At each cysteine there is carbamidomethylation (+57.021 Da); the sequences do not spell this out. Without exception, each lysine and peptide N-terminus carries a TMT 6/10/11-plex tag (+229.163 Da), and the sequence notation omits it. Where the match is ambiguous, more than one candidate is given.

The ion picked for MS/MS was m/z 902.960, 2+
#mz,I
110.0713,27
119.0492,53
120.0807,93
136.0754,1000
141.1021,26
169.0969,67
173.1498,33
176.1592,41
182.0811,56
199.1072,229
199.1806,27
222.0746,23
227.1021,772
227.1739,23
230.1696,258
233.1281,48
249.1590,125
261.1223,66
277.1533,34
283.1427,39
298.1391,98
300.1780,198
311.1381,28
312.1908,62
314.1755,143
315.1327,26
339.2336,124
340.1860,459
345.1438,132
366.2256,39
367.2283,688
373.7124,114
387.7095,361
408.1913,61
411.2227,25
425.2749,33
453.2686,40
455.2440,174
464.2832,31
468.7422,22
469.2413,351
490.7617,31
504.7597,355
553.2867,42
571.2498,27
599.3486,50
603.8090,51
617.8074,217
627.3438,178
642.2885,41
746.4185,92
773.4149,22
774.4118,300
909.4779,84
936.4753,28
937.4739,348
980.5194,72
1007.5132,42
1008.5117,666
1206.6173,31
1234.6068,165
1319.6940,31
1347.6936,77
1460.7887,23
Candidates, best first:
* HPYFYAPELLYY: 99%
Chemical formula: C89[13C]4H122N15[15N]O21
Monoisotopic mass: 1803.9075 Da
Intensity explained: 80%
Bonds covered: 11 of 11
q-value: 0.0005
Protein's organism: Bos taurus
Neutral mass: 1803.905 Da
Cleavage: one end was not made by the enzyme
Ions assigned:
110.0713  immonium H
120.0807  immonium F
136.0754  immonium Y
141.1021  internal-AP-CO
169.0969  internal-AP
182.0811  y1
199.1072  internal-PE-CO
199.1806  internal-LL-CO
227.1021  internal-PE
227.1739  internal-LL
230.1696  intact tag
233.1281  internal-PY-CO
249.1590  internal-LY-CO
261.1223  internal-PY
277.1533  internal-LY
283.1427  internal-YF-CO
298.1391  internal-APE
311.1381  internal-YF
339.2336  a1
340.1860  internal-PEL
345.1438  y2
367.2283  b1
408.1913  internal-PYF
411.2227  internal-APEL
453.2686  internal-PELL
464.2832  b2
504.7597  b6++
553.2867  b7++
571.2498  internal-PYFY
599.3486  a3
617.8074  b8++
627.3438  b3
642.2885  internal-PYFYA
746.4185  a4
774.4118  b4
909.4779  a5
937.4739  b5
980.5194  a6
1008.5117  b6
1206.6173  a8
1234.6068  b8
1319.6940  a9
1347.6936  b9

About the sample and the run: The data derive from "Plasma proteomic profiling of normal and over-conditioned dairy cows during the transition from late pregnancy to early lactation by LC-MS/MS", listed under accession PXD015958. This sample is of Bos taurus origin. Experimental condition: strain: Holstein; material: blood plasma. Proteolytic enzyme: trypsin. Instrument used: Q Exactive Plus.